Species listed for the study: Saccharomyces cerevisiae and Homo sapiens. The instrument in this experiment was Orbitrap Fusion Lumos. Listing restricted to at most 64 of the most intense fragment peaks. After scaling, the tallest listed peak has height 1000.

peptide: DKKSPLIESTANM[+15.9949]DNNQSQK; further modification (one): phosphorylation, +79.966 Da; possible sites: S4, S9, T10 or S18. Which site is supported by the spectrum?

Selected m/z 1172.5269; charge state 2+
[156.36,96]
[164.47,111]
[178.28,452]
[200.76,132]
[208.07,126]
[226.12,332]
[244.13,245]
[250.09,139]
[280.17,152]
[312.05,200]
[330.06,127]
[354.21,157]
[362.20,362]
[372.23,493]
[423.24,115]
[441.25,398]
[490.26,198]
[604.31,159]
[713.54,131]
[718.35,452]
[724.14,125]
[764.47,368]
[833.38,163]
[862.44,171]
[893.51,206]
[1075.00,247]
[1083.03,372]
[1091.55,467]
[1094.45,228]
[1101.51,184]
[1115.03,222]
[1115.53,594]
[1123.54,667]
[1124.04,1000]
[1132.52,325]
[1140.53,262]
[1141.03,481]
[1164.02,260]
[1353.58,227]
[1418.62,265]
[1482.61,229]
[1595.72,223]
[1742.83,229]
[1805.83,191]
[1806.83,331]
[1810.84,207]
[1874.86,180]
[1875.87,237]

Placement on S4 fits y(12) at 1353.58, y(13) at 1482.61 and y(16) at 1805.83; placement on S9 does not. There is a fit between y(12) at 1353.58, y(13) at 1482.61 and y(16) at 1805.83 and S4, and none between y(12) at 1353.58, y(13) at 1482.61 and y(16) at 1805.83 and T10. It is S4, and not S18, that fits y(3) at 362.20, y(6) at 718.35 and y(13) at 1482.61. Answer: S4 (DKKS[+79.9663]PLIESTANM[+15.9949]DNNQSQK).

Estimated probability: 99%
Peak identities: 226.12 [b(2)-H2O]; 244.13 [b(2)]; 354.21 [b(3)-H2O]; 362.20 [y(3)]; 372.23 [b(3)]; 441.25 [b(4)-H3PO4]; 490.26 [y(4)]; 604.31 [y(5)]; 718.35 [y(6)]; 764.47 [b(7)-H3PO4]; 833.38 [y(7)]; 862.44 [b(7)]; 893.51 [b(8)-H3PO4]; 1094.45 [y(9)]; 1123.54 [precursor-H3PO4^2+]; 1124.04 [precursor-H3PO4^2+ M+1]; 1140.53 [precursor-CH4SO^2+]; 1141.03 [precursor-CH4SO^2+ M+1]; 1164.02 [precursor-NH3^2+]; 1353.58 [y(12)]; 1418.62 [y(13)-CH4SO]; 1482.61 [y(13)]; 1805.83 [y(16)]; 1806.83 [y(16) M+1]; 1874.86 [y(17)-H3PO4]; 1875.87 [y(17)-H3PO4 M+1]